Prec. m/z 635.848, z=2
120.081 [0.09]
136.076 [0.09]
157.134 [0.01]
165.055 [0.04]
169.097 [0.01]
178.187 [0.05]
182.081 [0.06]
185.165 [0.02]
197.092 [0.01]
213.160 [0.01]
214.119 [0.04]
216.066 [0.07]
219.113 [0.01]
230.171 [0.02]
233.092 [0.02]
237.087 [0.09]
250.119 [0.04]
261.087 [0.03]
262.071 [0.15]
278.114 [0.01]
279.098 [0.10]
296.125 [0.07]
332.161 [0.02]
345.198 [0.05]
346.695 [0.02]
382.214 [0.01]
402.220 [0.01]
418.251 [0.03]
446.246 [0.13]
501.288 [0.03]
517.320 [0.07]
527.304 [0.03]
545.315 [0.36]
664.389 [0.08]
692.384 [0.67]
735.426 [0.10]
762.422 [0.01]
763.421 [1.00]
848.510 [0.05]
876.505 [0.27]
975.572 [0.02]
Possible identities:
- (tmt)-DTVFALVNY	99%
PTMs: a TMT 6/10/11-plex tag on the N-terminus; Calculated monoisotopic mass: 1269.6808 Da; Cleavages seen: 8 of 8; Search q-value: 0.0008; Cleavage: one end was not made by the enzyme
Fragment ions:
120.081 [0.09] <imm. F>
136.076 [0.09] <imm. Y>
157.134 [0.01] <?>
165.055 [0.04] <?>
169.097 [0.01] <?>
178.187 [0.05] <?>
182.081 [0.06] <y1>
185.165 [0.02] <int LV-28>
197.092 [0.01] <?>
213.160 [0.01] <int LV>
214.119 [0.04] <int VN>
216.066 [0.07] <?>
219.113 [0.01] <int FA>
230.171 [0.02] <whole tag>
233.092 [0.02] <?>
237.087 [0.09] <?>
250.119 [0.04] <?>
261.087 [0.03] <?>
262.071 [0.15] <?>
278.114 [0.01] <y2-18>
279.098 [0.10] <y2-17>
296.125 [0.07] <y2>
332.161 [0.02] <?>
345.198 [0.05] <b1>
346.695 [0.02] <?>
382.214 [0.01] <?>
402.220 [0.01] <?>
418.251 [0.03] <a2>
446.246 [0.13] <b2>
501.288 [0.03] <?>
517.320 [0.07] <a3>
527.304 [0.03] <b3-18>
545.315 [0.36] <b3>
664.389 [0.08] <a4>
692.384 [0.67] <b4>
735.426 [0.10] <a5>
762.422 [0.01] <?>
763.421 [1.00] <b5>
848.510 [0.05] <a6>
876.505 [0.27] <b6>
975.572 [0.02] <b7>

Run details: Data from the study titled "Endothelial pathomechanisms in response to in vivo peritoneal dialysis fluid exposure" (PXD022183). Species of origin: Homo sapiens. Cleaved with trypsin. Spectra were acquired by HCD fragmentation; the instrument was Q Exactive.